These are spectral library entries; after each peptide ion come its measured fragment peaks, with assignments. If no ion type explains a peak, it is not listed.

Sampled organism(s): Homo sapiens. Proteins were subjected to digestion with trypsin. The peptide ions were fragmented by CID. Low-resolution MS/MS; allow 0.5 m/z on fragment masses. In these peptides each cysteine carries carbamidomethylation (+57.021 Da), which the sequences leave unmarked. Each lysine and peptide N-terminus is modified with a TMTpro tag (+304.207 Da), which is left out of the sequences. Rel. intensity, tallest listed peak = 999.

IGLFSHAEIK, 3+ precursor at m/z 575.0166
418.32 <60> = b1
451.24 <999> = y1
451.74 <104> = y5++
471.20 <353> = b6-H2O++
480.24 <576> = b6++
494.80 <62> = y6++
515.79 <705> = b7++
564.36 <690> = y2
565.39 <143> = y2 M+1
569.19 <142> = prec-H2O+++
580.28 <261> = b8++
588.42 <142> = b3
636.77 <399> = b9++
675.39 <94> = y3-H2O
693.47 <718> = y3
694.35 <172> = y3 M+1
735.40 <199> = b4
736.38 <81> = b4 M+1
764.42 <523> = y4
765.44 <185> = y4 M+1
804.42 <196> = b5-H2O
805.36 <79> = b5-H2O M+1
822.50 <499> = b5
823.42 <185> = b5 M+1
Est. probability: 99%

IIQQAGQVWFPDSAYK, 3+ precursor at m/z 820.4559
394.20 <75> = b4++
418.28 <107> = b1
429.73 <137> = b5++
451.30 <320> = y1
458.20 <87> = b6++
522.27 <160> = b7++
531.38 <139> = b2
571.77 <736> = b8++
650.29 <999> = y8-H2O++
659.35 <204> = b3 or y8++
708.80 <109> = y9++
787.48 <156> = b4
788.46 <91> = b4 M+1
858.54 <169> = b5
1005.49 <107> = b15++
1043.57 <220> = b7
1044.59 <120> = b7 M+1
1142.63 <866> = b8
1143.63 <714> = b8 M+1
1300.63 <188> = y8-NH3
1317.61 <194> = y8
1318.67 <169> = y8 M+1
Est. probability: 98%

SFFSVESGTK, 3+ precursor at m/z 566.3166
427.67 <86> = b5-H2O++
451.23 <204> = y1
501.21 <115> = b6++
544.69 <140> = b7++
552.24 <84> = y2
560.33 <999> = prec-H2O+++
591.31 <83> = y3-H2O
609.30 <30> = y3
623.70 <113> = b9++
678.37 <130> = y4-H2O
686.36 <29> = b3
755.35 <35> = b4-H2O
773.42 <39> = b4
872.45 <42> = b5
1001.43 <38> = b6
1002.37 <29> = b6 M+1
Est. probability: 99%

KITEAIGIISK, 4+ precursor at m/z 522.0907
326.25 <150> = y3++
451.33 <642> = y1
452.34 <108> = y1 M+1
538.36 <886> = y2
539.40 <192> = y2 M+1
576.29 <40> = b5++
632.85 <112> = b6++
651.43 <163> = y3
652.36 <40> = y3 M+1
661.33 <499> = b7++
717.90 <999> = b8++
Est. probability: 99%